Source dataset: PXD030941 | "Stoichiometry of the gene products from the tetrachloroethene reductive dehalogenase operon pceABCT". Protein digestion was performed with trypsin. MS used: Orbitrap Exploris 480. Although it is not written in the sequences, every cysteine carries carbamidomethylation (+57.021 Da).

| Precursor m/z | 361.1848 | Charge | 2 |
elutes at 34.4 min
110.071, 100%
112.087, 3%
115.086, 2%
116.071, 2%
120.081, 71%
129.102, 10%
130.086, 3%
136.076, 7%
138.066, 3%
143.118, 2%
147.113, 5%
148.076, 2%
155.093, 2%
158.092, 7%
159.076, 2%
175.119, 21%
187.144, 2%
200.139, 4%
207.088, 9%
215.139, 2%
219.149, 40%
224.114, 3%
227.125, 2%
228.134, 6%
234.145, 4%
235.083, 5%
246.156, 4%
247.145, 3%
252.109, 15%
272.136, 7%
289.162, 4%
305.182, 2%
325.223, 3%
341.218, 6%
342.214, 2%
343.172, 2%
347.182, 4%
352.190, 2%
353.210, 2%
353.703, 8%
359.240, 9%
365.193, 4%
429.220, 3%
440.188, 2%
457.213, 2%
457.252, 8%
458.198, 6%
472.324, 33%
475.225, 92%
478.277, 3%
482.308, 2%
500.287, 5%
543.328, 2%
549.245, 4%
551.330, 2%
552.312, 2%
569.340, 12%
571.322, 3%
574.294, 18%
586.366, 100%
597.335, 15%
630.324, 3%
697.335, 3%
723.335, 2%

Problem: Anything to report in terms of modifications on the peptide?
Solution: Nope.

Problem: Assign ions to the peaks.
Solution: [(175.12, "y1"), (289.16, "y3"), (475.23, "y5"), (574.29, "y6"), (247.15, "b2"), (158.09, "y1-NH3"), (272.14, "y3-NH3"), (343.17, "y4-NH3"), (457.21, "y5-H2O"), (458.20, "y5-NH3"), (219.15, "a2"), (112.09, "immonium R-NH3"), (120.08, "immonium F")]

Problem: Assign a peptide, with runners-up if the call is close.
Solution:
#1 FVDAGGR	0.90

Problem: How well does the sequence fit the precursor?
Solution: Theoretical m/z = 361.1850, thus error = -0.6 ppm.

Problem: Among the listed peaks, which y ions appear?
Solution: y1, y3, y5 and y6.